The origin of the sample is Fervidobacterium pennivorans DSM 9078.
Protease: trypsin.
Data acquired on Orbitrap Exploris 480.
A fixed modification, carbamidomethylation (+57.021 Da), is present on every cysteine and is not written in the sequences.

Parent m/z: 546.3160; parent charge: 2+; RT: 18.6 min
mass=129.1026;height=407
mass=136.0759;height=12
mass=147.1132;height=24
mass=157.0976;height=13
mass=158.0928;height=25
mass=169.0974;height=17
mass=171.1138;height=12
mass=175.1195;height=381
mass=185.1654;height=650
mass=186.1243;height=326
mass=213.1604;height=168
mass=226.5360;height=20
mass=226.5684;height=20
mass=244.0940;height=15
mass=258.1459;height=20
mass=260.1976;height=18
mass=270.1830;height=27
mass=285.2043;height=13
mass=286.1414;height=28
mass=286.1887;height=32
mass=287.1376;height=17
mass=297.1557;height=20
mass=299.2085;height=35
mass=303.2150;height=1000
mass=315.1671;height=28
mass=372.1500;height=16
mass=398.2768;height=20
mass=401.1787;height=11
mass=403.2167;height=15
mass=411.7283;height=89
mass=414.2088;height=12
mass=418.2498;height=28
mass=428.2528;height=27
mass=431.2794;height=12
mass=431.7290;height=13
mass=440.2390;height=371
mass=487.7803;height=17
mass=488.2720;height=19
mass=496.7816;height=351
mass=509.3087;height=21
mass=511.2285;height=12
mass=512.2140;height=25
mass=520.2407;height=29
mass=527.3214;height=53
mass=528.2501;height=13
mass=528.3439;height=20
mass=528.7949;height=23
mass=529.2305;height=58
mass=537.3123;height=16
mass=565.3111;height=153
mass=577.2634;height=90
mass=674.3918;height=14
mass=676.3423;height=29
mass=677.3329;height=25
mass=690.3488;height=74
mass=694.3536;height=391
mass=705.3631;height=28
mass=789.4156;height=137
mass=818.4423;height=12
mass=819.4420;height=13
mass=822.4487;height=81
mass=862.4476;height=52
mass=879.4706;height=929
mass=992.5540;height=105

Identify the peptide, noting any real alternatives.
VLGKEFDKR 99%

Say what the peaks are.
158.0928	y1-NH3
171.1138	int LG
175.1195	y1
185.1654	a2
186.1243	int GK
213.1604	b2
258.1459	int KE
270.1830	b3
285.2043	y2-H2O
286.1887	y2-NH3
297.1557	int GKE-H2O
299.2085	int LGK
303.2150	y2
315.1671	int GKE
398.2768	b4
403.2167	y6-NH3++
411.7283	y6++
428.2528	int LGKE
431.7290	y7-NH3++
440.2390	y7++
487.7803	y8-H2O++
488.2720	y8-NH3++
496.7816	y8++
509.3087	b5-H2O
520.2407	int KEFD
527.3214	b5
537.3123	prec-H2O++
565.3111	y4
674.3918	b6
676.3423	y5-H2O
677.3329	y5-NH3
694.3536	y5
789.4156	b7
822.4487	y6
862.4476	y7-NH3
879.4706	y7
992.5540	y8

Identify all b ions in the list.
b2, b3, b4, b5, b6 and b7.